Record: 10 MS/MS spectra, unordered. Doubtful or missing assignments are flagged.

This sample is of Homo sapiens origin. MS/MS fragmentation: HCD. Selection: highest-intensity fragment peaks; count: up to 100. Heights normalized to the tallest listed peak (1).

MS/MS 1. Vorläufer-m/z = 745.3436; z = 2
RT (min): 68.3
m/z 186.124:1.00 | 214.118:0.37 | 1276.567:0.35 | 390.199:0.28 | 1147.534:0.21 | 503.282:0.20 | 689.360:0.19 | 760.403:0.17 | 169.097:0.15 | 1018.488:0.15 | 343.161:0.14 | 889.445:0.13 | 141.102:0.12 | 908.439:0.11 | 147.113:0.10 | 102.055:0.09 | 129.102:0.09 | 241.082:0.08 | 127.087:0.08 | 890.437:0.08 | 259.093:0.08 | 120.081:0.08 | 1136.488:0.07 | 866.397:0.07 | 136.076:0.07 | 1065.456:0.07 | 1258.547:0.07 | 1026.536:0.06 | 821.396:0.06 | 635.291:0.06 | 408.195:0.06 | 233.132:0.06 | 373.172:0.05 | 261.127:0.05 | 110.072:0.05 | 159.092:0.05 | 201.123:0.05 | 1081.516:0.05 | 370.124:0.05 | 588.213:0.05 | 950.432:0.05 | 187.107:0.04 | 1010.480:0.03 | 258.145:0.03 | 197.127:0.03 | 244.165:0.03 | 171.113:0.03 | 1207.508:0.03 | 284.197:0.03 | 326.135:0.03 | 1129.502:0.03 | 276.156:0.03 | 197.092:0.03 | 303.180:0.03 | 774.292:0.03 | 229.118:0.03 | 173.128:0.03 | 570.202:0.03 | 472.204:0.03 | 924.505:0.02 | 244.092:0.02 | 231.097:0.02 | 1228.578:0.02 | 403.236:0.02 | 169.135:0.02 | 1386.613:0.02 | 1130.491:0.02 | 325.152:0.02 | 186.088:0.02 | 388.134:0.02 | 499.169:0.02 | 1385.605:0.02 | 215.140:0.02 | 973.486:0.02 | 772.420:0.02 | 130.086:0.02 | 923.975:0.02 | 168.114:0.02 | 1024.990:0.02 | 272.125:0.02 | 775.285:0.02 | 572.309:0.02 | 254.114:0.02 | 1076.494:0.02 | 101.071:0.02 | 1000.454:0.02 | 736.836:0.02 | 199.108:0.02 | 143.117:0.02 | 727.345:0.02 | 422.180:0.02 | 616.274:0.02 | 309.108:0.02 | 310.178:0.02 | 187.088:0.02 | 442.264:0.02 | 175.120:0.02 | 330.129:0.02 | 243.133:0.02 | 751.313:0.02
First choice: NVEEEEAWINEK [high]
Monoisotopic mass: 1488.6733 Da
Precursor error: -0.4 ppm
Share of listed intensity explained: 64%
Source protein: Spectrin alpha chain, non-erythrocytic 1 (SPTAN1, Q13813)
Ion assignments: 102.055 imm. E; 129.102 y1-H2O; 130.086 y1-NH3; 147.113 y1; 159.092 imm. W; 186.124 a2; 197.092 b2-NH3; 201.123 int VE-CO; 214.118 b2; 229.118 int VE; 231.097 int EE-CO; 241.082 int EE-H2O; 244.092 int NE; 258.145 y2-H2O; 259.093 int EE; 276.156 y2; 325.152 b3-H2O; 326.135 b3-NH3; 330.129 int EEA; 343.161 b3; 370.124 int EEE-H2O; 373.172 y3-NH3; 388.134 int EEE; 390.199 y3; 472.204 b4; 503.282 y4; 689.360 y5; 736.836 precursor-NH3 2+; 760.403 y6; 889.445 y7; 1018.488 y8; 1129.502 y9-H2O; 1130.491 y9-NH3; 1147.534 y9; 1258.547 y10-H2O; 1276.567 y10

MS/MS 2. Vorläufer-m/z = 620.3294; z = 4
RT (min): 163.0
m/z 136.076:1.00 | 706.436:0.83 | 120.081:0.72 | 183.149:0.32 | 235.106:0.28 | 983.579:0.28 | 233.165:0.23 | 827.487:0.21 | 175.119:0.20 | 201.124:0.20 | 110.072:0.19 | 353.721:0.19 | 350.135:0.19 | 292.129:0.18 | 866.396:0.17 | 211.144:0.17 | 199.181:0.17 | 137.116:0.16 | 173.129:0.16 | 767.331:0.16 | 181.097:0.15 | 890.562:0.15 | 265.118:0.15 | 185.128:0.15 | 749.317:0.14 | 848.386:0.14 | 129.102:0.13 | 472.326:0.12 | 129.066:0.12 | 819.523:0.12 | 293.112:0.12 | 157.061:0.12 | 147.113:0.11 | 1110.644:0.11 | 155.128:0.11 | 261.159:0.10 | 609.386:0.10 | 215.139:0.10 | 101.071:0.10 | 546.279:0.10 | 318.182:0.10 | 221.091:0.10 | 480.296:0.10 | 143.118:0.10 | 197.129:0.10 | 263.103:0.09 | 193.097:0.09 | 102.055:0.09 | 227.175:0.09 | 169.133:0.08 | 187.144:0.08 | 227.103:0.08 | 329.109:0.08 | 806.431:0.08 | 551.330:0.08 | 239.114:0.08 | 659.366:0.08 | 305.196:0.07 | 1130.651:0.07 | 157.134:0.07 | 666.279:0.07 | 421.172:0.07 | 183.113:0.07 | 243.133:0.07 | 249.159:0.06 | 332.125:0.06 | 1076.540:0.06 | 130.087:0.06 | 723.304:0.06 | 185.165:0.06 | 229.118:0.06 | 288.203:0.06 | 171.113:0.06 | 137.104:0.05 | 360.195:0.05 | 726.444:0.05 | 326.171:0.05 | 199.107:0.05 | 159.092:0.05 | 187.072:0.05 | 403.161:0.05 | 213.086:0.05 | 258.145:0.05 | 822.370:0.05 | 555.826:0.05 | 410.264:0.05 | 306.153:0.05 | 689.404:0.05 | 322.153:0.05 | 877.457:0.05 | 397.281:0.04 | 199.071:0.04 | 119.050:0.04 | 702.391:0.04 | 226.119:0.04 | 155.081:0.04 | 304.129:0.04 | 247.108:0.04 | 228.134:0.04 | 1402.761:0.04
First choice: SGDGVTHIVPIYEGYALPHAILR [fairly high]
Monoisotopic mass: 2477.3067 Da
Precursor error: -7.3 ppm
Share of listed intensity explained: 32%
Source protein: Beta-actin-like protein 2 (ACTBL2, Q562R1)
Ion assignments: 102.055 imm. E; 110.072 imm. H; 136.076 imm. Y; 175.119 y1; 258.145 int GVT; 288.203 y2; 292.129 int GYA; 305.196 y5 2+; 332.125 int YEG-H2O; 350.135 int YEG; 353.721 y6 2+; 410.264 y7 2+; 421.172 int EGYA; 472.326 y4; 555.826 y10 2+; 609.386 y5; 689.404 y6-NH3; 706.436 y6; 819.523 y7; 890.562 y8; 1110.644 y10; 1402.761 y12

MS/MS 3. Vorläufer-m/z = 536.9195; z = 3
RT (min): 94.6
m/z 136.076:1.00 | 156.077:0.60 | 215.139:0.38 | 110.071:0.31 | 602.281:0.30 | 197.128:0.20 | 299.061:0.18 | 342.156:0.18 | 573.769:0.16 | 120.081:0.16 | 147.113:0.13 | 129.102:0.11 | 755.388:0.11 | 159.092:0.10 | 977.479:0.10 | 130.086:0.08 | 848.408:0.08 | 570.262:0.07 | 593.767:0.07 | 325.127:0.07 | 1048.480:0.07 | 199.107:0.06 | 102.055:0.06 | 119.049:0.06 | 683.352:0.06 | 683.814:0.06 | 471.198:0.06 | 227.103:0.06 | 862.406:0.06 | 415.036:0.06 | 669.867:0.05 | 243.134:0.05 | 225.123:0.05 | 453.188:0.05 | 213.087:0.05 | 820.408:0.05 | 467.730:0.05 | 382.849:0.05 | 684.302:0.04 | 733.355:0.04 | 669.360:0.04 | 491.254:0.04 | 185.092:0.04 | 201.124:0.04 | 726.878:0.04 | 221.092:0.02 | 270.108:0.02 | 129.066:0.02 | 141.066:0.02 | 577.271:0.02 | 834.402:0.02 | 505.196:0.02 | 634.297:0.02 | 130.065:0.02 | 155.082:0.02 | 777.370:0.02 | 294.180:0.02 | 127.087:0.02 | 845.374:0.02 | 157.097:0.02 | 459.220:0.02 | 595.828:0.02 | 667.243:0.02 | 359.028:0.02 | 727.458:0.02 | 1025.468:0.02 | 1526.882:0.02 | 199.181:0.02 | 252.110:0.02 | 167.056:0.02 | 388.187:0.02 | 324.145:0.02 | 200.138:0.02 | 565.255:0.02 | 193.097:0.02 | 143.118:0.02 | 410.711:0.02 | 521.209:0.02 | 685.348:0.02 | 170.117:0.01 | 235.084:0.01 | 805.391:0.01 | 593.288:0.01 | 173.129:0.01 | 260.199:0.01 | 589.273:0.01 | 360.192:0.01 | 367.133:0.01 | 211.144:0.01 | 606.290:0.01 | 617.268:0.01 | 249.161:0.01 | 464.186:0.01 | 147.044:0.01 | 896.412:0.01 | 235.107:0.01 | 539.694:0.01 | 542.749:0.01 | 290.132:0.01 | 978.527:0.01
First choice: ELYGPDNHLVEWH [high]
Monoisotopic mass: 1607.7369 Da
Precursor error: -0.1 ppm
Share of listed intensity explained: 61%
Source protein: SWI/SNF-related matrix-associated actin-dependent regulator of chromatin subfamily D member 2 (SMARCD2, Q92925)
Ion assignments: 102.055 a1; 110.071 imm. H; 127.087 int GP-CO; 136.076 imm. Y; 155.082 int GP; 156.077 y1; 159.092 imm. W; 185.092 int PD-CO; 193.097 int YG-CO; 213.087 int PD; 215.139 a2; 221.092 int YG; 225.123 b2-H2O; 243.134 b2; 252.110 int NH; 270.108 int GPD; 324.145 y2-H2O; 342.156 y2; 367.133 int DNH; 388.187 b3-H2O; 410.711 y6 2+; 453.188 y3-H2O; 459.220 y7-NH3 2+; 464.186 int PDNH; 467.730 y7 2+; 471.198 y3; 565.255 y9-NH3 2+; 570.262 y4; 573.769 y9 2+; 577.271 int PDNHL; 593.767 y10-NH3 2+; 602.281 y10 2+; 634.297 b11 2+; 683.352 y5; 683.814 y11 2+; 820.408 y6

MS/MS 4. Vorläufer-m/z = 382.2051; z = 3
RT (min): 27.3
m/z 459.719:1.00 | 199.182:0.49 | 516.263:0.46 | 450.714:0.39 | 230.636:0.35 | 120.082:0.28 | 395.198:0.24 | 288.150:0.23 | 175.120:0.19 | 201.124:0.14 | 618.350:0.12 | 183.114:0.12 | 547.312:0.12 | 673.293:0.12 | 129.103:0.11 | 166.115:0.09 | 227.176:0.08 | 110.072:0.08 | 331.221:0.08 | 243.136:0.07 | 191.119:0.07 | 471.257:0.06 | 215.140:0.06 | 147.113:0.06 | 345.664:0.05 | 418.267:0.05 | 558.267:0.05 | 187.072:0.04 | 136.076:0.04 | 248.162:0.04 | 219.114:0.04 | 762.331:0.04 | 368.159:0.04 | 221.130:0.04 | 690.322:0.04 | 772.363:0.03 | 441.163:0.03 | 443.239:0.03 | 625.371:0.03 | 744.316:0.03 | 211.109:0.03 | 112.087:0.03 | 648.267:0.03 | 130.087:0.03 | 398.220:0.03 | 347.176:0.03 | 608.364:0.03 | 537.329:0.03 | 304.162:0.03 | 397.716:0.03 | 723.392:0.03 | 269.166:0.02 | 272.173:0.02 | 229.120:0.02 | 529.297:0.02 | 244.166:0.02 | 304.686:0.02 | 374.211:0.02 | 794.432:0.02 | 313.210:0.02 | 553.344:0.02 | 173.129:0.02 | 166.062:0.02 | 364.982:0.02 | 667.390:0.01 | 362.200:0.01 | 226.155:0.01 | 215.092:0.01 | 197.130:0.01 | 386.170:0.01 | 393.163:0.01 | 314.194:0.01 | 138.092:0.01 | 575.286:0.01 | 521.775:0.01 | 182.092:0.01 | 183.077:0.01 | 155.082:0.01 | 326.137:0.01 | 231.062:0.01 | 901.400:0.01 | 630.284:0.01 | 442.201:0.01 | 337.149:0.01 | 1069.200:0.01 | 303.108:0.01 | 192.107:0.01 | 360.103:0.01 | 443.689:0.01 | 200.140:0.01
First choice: LLQ(deam)VDDERR [high]
Monoisotopic mass: 1143.5884 Da
Precursor error: +4.4 ppm
Share of listed intensity explained: 67%
Source protein: Myosin-9 (MYH9, P35579)
Ion assignments: 112.087 imm. R-NH3; 166.115 y2 2+; 175.120 y1; 199.182 a2; 201.124 int Q(deam)V-CO; 215.140 int LQ(deam)-CO; 227.176 b2; 229.120 int Q(deam)V; 230.636 y3 2+; 231.062 int DD; 243.136 int LQ(deam); 288.150 y4 2+; 313.210 y2-H2O; 314.194 y2-NH3; 331.221 y2; 337.149 y5-NH3 2+; 345.664 y5 2+; 360.103 int DDE; 395.198 y6 2+; 443.239 y3-NH3; 450.714 y7-H2O 2+; 459.719 y7 2+; 516.263 y8 2+; 558.267 y4-NH3; 673.293 y5-NH3; 690.322 y5; 772.363 y6-NH3; 901.400 y7-NH3
Probably co-isolated: QAGEVTFADAHRPK (4+), giving 147.113 y1; 244.166 y2; 386.170 b4; 537.329 y4; 608.364 y5; 723.392 y6; 794.432 y7

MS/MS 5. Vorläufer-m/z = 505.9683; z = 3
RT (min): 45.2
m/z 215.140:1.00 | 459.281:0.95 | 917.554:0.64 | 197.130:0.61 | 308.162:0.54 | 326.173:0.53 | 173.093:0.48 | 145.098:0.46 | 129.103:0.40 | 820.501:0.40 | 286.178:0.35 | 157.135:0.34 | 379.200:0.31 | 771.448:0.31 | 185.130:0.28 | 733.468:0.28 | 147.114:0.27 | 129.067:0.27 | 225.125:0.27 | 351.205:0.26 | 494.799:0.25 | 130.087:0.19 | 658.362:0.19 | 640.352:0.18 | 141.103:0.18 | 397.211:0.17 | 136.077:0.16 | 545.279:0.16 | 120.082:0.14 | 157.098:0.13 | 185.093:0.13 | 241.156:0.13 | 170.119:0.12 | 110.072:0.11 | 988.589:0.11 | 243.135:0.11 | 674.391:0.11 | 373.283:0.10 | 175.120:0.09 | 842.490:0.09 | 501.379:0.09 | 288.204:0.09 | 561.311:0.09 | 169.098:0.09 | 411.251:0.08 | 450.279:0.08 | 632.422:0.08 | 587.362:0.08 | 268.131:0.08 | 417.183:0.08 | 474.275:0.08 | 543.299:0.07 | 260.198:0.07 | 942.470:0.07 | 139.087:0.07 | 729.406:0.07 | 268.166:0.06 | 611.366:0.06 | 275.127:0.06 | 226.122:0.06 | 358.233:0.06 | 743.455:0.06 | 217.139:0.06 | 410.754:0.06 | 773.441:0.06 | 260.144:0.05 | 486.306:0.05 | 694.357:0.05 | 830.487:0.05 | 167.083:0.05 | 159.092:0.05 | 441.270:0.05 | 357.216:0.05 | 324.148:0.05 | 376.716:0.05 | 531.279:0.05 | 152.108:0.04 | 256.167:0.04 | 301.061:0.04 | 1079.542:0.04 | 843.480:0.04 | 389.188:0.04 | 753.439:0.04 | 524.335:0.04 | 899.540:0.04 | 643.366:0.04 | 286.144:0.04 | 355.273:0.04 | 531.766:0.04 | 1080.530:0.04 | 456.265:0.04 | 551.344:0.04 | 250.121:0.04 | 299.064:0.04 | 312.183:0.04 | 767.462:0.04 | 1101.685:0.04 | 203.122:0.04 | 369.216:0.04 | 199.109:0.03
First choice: EITALAPSTMKIKI [high]
Monoisotopic mass: 1514.8742 Da
Precursor error: +5.8 ppm
Share of listed intensity explained: 43%
Ion assignments: 215.140 a2; 225.125 b2-H2O; 243.135 b2; 256.167 int ALA; 260.198 y2; 268.131 int PST-H2O; 268.166 int ITA-H2O; 286.144 int PST; 286.178 int ITA; 326.173 b3-H2O; 355.273 y3-H2O; 357.216 int TALA; 358.233 y6-H2O 2+; 369.216 int LAPS; 373.283 y3; 397.211 b4-H2O; 410.754 y7 2+; 417.183 int PSTM; 450.279 y8-H2O 2+; 459.281 y8 2+; 474.275 int TMKI; 494.799 y9 2+; 501.379 y4; 545.279 int PSTMK; 551.344 y10 2+; 632.422 y5; 658.362 int PSTMKI; 733.468 y6; 820.501 y7; 899.540 y8-H2O; 917.554 y8; 988.589 y9; 1101.685 y10

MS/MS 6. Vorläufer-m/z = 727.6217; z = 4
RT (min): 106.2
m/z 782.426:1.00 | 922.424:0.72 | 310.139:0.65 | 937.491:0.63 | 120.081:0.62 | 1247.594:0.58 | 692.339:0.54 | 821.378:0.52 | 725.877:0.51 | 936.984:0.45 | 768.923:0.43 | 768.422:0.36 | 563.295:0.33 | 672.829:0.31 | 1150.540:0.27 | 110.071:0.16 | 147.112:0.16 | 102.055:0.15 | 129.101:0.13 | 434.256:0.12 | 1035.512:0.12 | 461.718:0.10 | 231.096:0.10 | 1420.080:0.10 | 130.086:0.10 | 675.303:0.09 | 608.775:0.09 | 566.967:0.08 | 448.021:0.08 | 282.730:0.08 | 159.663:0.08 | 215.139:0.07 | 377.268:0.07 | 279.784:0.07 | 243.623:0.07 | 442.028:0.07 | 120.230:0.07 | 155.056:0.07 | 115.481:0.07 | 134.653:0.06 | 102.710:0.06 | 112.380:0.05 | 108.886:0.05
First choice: (carb)-TFTQRSRLFVGNLPPDITEEEMRK [fairly high]
Monoisotopic mass: 2906.4709 Da
Precursor error: -4.5 ppm
Share of listed intensity explained: 79%
Source protein: Non-POU domain-containing octamer-binding protein (NONO, Q15233)
Ion assignments: 102.055 imm. E; 120.081 imm. F; 129.101 y1-H2O; 130.086 y1-NH3; 147.112 y1; 215.139 int IT; 231.096 int TE; 310.139 int PPD; 434.256 y3; 461.718 y7 2+; 563.295 y4; 672.829 y11 2+; 675.303 y5-NH3; 692.339 y5; 725.877 b12 2+; 782.426 b13 2+; 821.378 y6; 922.424 y7; 936.984 b16 2+; 937.491 b16 2+ M+1; 1035.512 y8; 1150.540 y9; 1247.594 y10

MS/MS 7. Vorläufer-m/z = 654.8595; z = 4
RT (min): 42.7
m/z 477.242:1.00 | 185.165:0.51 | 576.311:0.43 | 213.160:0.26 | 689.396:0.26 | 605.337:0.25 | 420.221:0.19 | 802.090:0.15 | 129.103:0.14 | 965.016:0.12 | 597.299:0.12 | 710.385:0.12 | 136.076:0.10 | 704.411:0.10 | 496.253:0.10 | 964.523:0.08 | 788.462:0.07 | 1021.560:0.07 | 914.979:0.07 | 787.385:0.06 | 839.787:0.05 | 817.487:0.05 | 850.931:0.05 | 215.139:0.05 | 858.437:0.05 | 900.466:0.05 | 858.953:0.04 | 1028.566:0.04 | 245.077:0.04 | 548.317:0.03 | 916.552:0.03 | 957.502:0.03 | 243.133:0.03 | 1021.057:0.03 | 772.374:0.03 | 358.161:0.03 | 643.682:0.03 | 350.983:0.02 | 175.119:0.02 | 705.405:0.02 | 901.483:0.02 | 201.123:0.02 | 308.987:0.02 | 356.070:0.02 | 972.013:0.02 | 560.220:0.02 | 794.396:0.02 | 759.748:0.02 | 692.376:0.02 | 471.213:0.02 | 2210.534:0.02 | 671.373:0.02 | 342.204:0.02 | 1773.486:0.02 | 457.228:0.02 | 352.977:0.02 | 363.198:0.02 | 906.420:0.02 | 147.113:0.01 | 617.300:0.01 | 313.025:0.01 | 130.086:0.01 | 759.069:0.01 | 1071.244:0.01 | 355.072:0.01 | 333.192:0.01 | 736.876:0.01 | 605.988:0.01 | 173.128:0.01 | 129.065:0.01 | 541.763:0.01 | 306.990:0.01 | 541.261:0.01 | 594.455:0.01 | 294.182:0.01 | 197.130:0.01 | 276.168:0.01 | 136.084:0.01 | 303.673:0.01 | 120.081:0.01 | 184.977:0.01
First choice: KVLEDSDLKKSDIDEIVLVGGSTR [high]
Monoisotopic mass: 2615.4018 Da
Precursor error: +2.7 ppm
Share of listed intensity explained: 62%
Source protein: Endoplasmic reticulum chaperone BiP (HSPA5, P11021)
Ion assignments: 175.119 y1; 185.165 int VL-CO; 213.160 int VL; 215.139 int LE-CO; 243.133 int LE; 245.077 int ED; 276.168 y2; 342.204 int VLE; 358.161 int LED; 363.198 y3; 420.221 y4; 457.228 int VLED; 477.242 y5; 576.311 y6; 689.396 y7; 787.385 b7; 788.462 y8; 858.437 b15 2+; 900.466 b8; 914.979 b16 2+; 964.523 b17 2+; 965.016 b17 2+ M+1; 1021.057 b18 2+; 1028.566 b9

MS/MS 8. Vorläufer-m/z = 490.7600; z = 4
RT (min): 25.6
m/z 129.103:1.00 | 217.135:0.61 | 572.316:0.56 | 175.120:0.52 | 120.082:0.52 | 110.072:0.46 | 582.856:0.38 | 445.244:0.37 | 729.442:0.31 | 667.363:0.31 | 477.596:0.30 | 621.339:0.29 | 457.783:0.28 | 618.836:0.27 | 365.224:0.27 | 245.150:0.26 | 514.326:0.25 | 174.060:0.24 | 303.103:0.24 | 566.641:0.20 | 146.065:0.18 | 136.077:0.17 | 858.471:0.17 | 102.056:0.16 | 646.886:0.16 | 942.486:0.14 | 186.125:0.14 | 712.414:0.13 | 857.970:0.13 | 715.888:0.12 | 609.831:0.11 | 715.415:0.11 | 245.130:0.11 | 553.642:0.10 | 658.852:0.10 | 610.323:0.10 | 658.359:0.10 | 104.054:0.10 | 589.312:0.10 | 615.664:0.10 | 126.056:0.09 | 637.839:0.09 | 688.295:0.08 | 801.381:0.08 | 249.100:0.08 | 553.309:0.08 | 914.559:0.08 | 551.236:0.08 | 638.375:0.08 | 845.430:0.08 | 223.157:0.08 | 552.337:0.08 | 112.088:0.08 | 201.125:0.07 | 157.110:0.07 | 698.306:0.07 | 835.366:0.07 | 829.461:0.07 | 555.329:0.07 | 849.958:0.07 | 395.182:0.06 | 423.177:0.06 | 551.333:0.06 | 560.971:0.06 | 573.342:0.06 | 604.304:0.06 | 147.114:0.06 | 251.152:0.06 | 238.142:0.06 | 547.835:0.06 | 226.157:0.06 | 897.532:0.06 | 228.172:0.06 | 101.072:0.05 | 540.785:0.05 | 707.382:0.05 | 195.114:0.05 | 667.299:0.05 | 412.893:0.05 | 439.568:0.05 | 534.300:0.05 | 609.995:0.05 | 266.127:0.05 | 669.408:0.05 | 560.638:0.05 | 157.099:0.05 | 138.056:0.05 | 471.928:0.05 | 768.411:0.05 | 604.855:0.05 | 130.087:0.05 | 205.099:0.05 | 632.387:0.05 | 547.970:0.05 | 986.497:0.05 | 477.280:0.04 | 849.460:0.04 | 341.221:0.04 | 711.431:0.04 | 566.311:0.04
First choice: PFGGGNHQHIGKPSTIRR picked at isotope +1 [medium]; or PFGGGN(deam)HQHIGKPSTIRR [very low]
Either deamidation, or the instrument picked a heavier isotope.
Source protein: Large ribosomal subunit protein uL2 (RPL8, P62917)
Ion assignments (first sequence): 101.072 imm. Q; 110.072 imm. H; 112.088 imm. R-NH3; 120.082 imm. F; 157.110 y1-H2O; 175.120 y1; 186.125 int GK; 205.099 int FG; 217.135 a2; 223.157 int HI-CO; 226.157 int KP; 245.130 b2; 251.152 int HI; 266.127 int HQ; 365.224 y6 2+; 457.783 y8 2+; 477.280 y12 3+; 514.326 y9 2+; 534.300 y14 3+; 553.309 y15 3+; 553.642 y15 3+ M+1; 555.329 int PSTIR; 572.316 y16 3+; 582.856 y10 2+; 621.339 y17 3+; 632.387 y5; 638.375 y11-NH3 2+; 646.886 y11 2+; 667.299 b7; 711.431 y6-H2O; 712.414 y6-NH3; 715.415 y12 2+; 729.442 y6; 829.461 y15 2+; 849.460 y16-NH3 2+; 849.958 y16-NH3 2+ M+1; 857.970 y16 2+; 858.471 y16 2+ M+1; 897.532 y8-NH3; 914.559 y8

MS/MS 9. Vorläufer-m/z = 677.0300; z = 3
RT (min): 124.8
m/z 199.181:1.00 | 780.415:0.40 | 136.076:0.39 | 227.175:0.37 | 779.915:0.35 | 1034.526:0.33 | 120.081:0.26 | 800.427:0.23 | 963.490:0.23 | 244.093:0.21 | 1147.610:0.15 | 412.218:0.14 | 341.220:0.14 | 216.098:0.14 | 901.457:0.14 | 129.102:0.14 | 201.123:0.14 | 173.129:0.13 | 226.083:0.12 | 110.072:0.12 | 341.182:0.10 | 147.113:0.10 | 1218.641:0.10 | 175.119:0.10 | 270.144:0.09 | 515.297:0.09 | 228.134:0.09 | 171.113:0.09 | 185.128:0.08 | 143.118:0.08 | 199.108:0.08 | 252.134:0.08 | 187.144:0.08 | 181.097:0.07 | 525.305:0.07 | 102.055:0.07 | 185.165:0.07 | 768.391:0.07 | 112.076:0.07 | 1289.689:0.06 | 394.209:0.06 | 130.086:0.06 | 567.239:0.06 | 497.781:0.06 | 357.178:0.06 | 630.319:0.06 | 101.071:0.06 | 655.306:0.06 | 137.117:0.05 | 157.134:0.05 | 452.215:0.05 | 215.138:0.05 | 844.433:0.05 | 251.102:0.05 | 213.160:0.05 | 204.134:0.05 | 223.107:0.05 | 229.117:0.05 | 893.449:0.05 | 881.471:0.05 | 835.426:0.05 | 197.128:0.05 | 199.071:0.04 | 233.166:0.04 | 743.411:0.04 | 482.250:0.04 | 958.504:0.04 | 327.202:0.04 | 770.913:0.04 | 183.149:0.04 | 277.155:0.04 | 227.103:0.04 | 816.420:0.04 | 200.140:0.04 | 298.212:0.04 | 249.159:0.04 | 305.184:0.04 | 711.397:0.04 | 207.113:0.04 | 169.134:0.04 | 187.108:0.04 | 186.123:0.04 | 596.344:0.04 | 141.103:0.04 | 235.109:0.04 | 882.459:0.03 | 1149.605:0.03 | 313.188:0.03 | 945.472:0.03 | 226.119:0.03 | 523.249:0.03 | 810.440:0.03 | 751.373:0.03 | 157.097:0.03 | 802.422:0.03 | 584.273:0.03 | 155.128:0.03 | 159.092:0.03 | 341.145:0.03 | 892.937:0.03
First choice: IINEPTAAAIAYGLDRRGAG [fairly high]
Monoisotopic mass: 2028.0752 Da
Precursor error: -3.5 ppm
Share of listed intensity explained: 34%
Source protein: Heat shock 70 kDa protein 6 (HSPA6, P17066)
Ion assignments: 102.055 imm. E; 136.076 imm. Y; 199.181 a2; 227.175 b2; 252.134 int PTA-H2O; 270.144 int PTA; 327.202 int AAAI; 341.145 int NEP; 341.182 int PTAA; 341.220 b3; 357.178 int INE; 412.218 int PTAAA; 525.305 int PTAAAI; 780.415 y16 2+; 810.440 b8; 881.471 b9; 893.449 y18-NH3 2+; 958.504 y19 2+

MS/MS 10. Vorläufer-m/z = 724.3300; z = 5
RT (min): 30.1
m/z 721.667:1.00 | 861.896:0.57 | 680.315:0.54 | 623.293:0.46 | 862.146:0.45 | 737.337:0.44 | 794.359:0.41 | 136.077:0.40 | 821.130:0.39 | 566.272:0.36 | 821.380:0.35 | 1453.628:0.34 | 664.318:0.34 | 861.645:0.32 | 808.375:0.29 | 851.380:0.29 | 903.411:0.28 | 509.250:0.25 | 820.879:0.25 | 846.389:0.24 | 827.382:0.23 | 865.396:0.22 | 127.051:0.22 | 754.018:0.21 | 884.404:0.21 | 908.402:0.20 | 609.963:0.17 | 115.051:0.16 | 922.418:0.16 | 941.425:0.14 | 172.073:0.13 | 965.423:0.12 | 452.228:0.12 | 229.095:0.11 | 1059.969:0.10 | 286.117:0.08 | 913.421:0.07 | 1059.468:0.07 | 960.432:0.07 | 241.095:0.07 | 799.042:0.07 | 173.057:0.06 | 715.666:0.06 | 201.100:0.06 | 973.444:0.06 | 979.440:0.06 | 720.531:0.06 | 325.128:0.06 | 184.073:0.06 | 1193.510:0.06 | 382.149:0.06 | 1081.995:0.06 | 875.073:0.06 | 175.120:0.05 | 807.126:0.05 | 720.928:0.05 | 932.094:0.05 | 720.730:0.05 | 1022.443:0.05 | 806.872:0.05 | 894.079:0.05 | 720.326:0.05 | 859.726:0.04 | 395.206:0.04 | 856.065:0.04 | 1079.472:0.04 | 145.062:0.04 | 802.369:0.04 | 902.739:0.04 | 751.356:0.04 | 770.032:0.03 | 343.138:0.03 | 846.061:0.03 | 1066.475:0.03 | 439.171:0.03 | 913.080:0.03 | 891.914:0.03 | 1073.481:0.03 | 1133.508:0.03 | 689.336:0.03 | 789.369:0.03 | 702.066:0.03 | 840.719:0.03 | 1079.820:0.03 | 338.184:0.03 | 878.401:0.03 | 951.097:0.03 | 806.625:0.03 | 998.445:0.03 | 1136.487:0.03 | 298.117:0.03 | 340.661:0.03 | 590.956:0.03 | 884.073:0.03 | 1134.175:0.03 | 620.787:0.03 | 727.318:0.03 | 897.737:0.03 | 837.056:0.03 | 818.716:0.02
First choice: SSSSC(cam)GGGGGGGGGGGGSGGC(cam)PDRDRERPVPEEGRLSR [low]
Ion assignments: 175.120 y1; 720.730 precursor-H2O 5+; 720.928 precursor-NH3 5+